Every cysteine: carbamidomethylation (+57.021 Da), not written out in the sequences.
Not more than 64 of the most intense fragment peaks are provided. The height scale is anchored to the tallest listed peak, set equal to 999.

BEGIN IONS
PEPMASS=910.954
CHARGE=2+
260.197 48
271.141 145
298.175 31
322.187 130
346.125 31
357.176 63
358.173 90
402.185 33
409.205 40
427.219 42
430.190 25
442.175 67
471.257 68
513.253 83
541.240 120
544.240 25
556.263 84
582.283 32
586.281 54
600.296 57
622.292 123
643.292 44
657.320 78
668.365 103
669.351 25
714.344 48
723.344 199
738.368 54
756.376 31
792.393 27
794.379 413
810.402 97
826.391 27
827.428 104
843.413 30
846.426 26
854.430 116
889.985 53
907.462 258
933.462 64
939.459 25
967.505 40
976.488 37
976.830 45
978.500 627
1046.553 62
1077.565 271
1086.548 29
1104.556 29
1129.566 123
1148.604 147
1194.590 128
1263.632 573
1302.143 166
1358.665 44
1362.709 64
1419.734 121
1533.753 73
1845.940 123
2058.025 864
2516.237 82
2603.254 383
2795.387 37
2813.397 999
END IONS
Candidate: GVMNGVDAVALATGQDFR
Confidence: almost certain, 99%
Molecular formula: C77H125N23O26S; Theoretical neutral mass: 1819.8887 Da; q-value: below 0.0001; Protein match: 3-hydroxy-3-methylglutaryl coenzyme A reductase (mvaA, A0A060HJ69); Protein positions: 258-275; Observed mass: 1819.893 Da; Residues the ladder does not order: G1-M3, G14-D16, F17-R18
What each peak is:
271.141  internal NGV
322.187  y2
357.176  internal DAVA
358.173  internal ATGQ
402.185  b4
442.175  b5-NH3
541.240  b6-NH3
622.292  y5
723.344  y6
794.379  y7
826.391  b9-NH3
843.413  b9
907.462  y8
978.500  y9
1077.565  y10
1148.604  y11
1263.632  y12
1362.709  y13
1419.734  y14
1533.753  y15

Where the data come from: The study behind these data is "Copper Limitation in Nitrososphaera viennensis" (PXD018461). The sample material stems from Nitrososphaera viennensis EN76. Recorded for this sample: strain: EN76; material: cells; treatment: copper limitation (TETA chelator); time: 13 days; extract: TRIzol protein extract. Enzymatic digestion was performed using trypsin. These spectra were measured on Q Exactive Plus. Fragment m/z values are singly charged equivalents where a charge could be assigned, and as recorded otherwise.